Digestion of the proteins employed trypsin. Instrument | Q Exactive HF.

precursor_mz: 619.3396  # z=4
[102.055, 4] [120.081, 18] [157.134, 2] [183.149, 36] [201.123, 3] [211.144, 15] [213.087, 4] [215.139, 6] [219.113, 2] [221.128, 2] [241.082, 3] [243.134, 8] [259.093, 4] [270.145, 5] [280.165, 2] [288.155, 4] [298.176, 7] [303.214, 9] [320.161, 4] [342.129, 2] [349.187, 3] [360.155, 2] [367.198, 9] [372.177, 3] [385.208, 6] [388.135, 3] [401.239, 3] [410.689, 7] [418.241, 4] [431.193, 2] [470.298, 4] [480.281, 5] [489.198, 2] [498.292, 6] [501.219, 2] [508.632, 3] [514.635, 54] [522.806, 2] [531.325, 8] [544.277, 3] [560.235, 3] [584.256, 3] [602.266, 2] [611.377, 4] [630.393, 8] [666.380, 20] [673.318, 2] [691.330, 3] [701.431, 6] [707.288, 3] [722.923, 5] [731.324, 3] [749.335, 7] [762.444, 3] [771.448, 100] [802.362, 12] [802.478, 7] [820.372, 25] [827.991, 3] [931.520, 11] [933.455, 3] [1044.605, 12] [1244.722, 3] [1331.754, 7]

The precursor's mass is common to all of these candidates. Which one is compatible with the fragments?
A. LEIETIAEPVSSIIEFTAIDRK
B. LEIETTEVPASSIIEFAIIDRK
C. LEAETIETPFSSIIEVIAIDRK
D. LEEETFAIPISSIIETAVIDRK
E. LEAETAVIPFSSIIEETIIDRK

Final answer: D, LEEETFAIPISSIIETAVIDRK.

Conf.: 0.99
Peak annotations: {"y2": 303.214, "y3": 418.241, "y4": 531.325, "y5": 630.393, "y6": 701.431, "y7": 802.478, "y8": 931.520, "y9": 1044.605, "y9++": 522.806, "y11": 1244.722, "y12": 1331.754, "y12++": 666.380, "y13++": 722.923, "y14++": 771.448, "y14+++": 514.635, "y15++": 827.991, "b2": 243.134, "b3": 372.177, "b4": 501.219, "b5": 602.266, "b6": 749.335, "b7": 820.372, "b8": 933.455, "y14-H2O++": 762.444, "b5-H2O": 584.256, "b6-H2O": 731.324, "b7-H2O": 802.362, "a2": 215.139, "internal IP-CO": 183.149, "internal IS": 201.123, "internal IP": 211.144, "internal FA": 219.113, "internal EE-H2O": 241.082, "internal EE": 259.093, "internal ISS-H2O": 270.145, "internal PIS-H2O": 280.165, "internal ISS": 288.155, "internal PIS": 298.176, "internal TFA": 320.161, "internal PISS": 385.208, "internal EEE": 388.135, "internal ISSI": 401.239, "internal PISSI": 498.292, "internal PISSII": 611.377, "immonium E": 102.055, "immonium F": 120.081}